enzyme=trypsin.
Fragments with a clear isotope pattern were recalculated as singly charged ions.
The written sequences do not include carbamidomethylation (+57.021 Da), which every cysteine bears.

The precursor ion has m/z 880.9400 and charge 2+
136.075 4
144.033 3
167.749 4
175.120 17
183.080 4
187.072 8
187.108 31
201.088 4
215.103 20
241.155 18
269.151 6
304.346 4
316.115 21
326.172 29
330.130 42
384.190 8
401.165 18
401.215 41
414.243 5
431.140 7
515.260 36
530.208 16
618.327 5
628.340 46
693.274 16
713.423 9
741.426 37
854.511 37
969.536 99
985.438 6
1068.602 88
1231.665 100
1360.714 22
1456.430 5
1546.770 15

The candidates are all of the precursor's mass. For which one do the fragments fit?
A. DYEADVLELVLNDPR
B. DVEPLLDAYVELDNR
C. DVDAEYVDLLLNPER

Answer: C
Series b and y, matched ions: 3 for A, 3 for B and 16 for C.

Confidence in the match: 99%
Peak labels: 136.075 is imm Y; 175.120 is y1; 187.072 is int(DA); 187.108 is a2; 201.088 is int(AE); 215.103 is b2; 316.115 is int(DAE); 330.130 is b3; 384.190 is y3-NH3; 401.165 is b4; 401.215 is y3; 515.260 is y4; 530.208 is b5; 628.340 is y5; 693.274 is b6; 741.426 is y6; 854.511 is y7; 969.536 is y8; 1068.602 is y9; 1231.665 is y10; 1360.714 is y11; 1546.770 is y13